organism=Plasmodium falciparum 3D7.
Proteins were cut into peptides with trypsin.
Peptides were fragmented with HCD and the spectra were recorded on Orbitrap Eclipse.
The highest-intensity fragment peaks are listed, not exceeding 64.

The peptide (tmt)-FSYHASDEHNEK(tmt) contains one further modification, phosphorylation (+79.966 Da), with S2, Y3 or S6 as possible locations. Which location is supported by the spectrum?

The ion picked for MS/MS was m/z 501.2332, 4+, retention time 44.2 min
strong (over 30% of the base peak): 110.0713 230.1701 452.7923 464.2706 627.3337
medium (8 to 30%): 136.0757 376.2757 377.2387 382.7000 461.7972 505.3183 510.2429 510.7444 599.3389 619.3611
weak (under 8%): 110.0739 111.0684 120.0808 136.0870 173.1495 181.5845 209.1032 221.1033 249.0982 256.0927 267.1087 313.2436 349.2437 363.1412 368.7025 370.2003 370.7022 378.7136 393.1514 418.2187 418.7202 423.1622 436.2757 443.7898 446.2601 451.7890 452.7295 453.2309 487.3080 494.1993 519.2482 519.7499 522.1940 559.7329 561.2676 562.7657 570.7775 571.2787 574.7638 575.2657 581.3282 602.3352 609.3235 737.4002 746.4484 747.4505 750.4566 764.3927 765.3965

site: S6 | peptide: (tmt)-FSYHAS(ph)DEHNEK(tmt). ion(s): b4++ at 382.7000, b3+ at 627.3337 and b4+ at 764.3927 | fits: S6 | does not fit: Y3. Putting the modification on S6 matches b4++ at 382.7000, b2+ at 464.2706 and b3+ at 627.3337; putting it on S2 does not.

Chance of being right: 99%
Fragment matches: immonium H (110.0713) | immonium F (120.0808) | immonium Y (136.0757) | internal HA (209.1032) | whole tag (230.1701) | internal EH-H2O (249.0982) | internal EH (267.1087) | a1+ (349.2437) | y4-NH3++ (370.2003) | y1+ (376.2757) | b1+ (377.2387) | y4++ (378.7136) | b4++ (382.7000) | b5++ (418.2187) | b5++ M+1 (418.7202) | a2+ (436.2757) | b2-H2O+ (446.2601) | b6-H3PO4++ (452.7295) | b6-H3PO4++ M+1 (453.2309) | b2+ (464.2706) | y2-H2O+ (487.3080) | y2+ (505.3183) | b7-H3PO4++ (510.2429) | y8-H3PO4++ (570.7775) | y8-H3PO4++ M+1 (571.2787) | b8-H3PO4++ (574.7638) | a3+ (599.3389) | y3-NH3+ (602.3352) | b3-H2O+ (609.3235) | y3+ (619.3611) | b3+ (627.3337) | b4+ (764.3927)